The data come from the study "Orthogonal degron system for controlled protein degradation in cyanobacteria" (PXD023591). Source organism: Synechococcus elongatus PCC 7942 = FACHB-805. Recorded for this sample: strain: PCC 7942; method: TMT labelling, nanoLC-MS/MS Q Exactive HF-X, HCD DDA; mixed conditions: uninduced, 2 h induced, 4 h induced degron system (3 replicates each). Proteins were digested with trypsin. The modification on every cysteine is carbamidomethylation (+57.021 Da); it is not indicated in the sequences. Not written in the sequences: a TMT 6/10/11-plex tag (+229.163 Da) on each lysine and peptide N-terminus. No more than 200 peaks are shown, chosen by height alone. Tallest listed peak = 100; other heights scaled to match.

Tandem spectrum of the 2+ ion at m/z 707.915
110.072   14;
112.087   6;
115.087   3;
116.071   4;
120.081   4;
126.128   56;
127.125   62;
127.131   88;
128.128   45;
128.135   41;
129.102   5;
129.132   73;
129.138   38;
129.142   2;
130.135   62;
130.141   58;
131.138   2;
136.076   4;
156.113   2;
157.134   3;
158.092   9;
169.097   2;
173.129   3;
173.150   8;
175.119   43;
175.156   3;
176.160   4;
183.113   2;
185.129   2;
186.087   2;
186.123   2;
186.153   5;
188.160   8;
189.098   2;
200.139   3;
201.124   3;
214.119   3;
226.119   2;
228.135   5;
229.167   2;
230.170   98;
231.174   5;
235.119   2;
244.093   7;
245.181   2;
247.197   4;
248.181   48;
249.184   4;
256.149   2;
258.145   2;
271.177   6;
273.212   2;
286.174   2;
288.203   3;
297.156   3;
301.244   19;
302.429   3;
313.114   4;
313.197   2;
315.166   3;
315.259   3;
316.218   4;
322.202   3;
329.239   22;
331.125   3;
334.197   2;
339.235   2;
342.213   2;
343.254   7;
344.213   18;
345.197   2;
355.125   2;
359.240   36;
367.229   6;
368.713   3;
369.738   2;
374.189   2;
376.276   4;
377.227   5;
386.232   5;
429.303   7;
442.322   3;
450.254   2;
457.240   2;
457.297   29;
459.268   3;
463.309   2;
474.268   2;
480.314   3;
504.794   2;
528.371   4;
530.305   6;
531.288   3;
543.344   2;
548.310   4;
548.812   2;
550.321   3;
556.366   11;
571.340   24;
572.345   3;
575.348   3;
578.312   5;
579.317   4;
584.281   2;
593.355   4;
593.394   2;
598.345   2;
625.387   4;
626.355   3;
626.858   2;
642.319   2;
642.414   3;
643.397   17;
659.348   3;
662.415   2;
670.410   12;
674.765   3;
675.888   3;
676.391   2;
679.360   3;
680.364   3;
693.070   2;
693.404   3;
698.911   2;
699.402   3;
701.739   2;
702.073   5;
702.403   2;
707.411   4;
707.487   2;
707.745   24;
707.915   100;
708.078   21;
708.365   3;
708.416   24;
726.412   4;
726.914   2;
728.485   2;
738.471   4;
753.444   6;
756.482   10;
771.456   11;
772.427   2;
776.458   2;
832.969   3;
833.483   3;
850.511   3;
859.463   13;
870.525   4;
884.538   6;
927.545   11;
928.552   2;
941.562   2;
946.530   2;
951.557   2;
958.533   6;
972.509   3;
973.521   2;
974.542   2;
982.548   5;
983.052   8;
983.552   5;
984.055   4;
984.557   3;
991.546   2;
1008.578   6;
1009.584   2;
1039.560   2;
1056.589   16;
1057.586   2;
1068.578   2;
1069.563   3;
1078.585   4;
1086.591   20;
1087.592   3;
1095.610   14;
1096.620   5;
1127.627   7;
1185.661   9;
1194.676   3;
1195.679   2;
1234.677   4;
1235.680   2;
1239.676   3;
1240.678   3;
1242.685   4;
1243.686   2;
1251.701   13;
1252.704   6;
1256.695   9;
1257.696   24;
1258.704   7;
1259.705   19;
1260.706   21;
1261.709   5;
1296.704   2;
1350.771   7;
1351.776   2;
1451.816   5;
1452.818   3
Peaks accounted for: y1 +R (175.119); y2 +L (288.203); y3 +A (359.240); y4 +D (474.268); y5 +G (531.288); y6 +Q (659.348); y7 +I (772.427); y8 +S (859.463); y9 +V (958.533); y10 +Q (1086.591); b1 +V (329.239); b2 +Q (457.297); b3 +V (556.366); b4 +S (643.397); b5 +I (756.482); b6 +Q (884.538); b7 +G (941.562); b8 +D (1056.589); b9 +A (1127.627); y1-NH3 (158.092); y2-NH3 (271.177); y3-NH3 (342.213); y4-NH3 (457.240); y6-NH3 (642.319); y10-H2O (1068.578); y10-NH3 (1069.563); b4-H2O (625.387); b5-H2O (738.471); b8-NH3 (1039.560); a1 (301.244); a2 (429.303); a3 (528.371); a5 (728.485); precursor-H2O^2 (698.911); precursor-NH3^2 (699.402); precursor^2 (707.915); int GDA (244.093); int QVS-H2O (297.156); int QVS (315.166); imm R-NH3 (112.087); whole tag (230.170); tag reporter (126.128); tag reporter (127.125); tag reporter (127.131); tag reporter (128.128); tag reporter (128.135); tag reporter (129.132); tag reporter (129.138); tag reporter (129.142); tag reporter (130.135); tag reporter (130.141); tag reporter (131.138); whole tag M+1 (231.174); precursor^2 M+1 (708.416); b8 M+1 (1057.586); y10 M+1 (1087.592)
Ranking:
  VQVSIQGDALR - 99%
Mods: only the fixed ones | Molecular formula: C58[13C]4H108N17[15N]O19 | Monoisotopic mass: 1413.8143 Da | Share of listed intensity explained: 61% | Bond coverage: 10 of 10 | Residues the ladder does not order: none
Likely interfering peptide: NINVTVGVSGTGGGFKR (3+), giving b3 (571.340); b4 (670.410); b5 (771.456); y6 (850.511); b6 (870.525); b7 (927.545); y7 (951.557); y8 (1008.578); y9 (1095.610); y10 (1194.676); y11 (1251.701); y12 (1350.771); y13 (1451.816)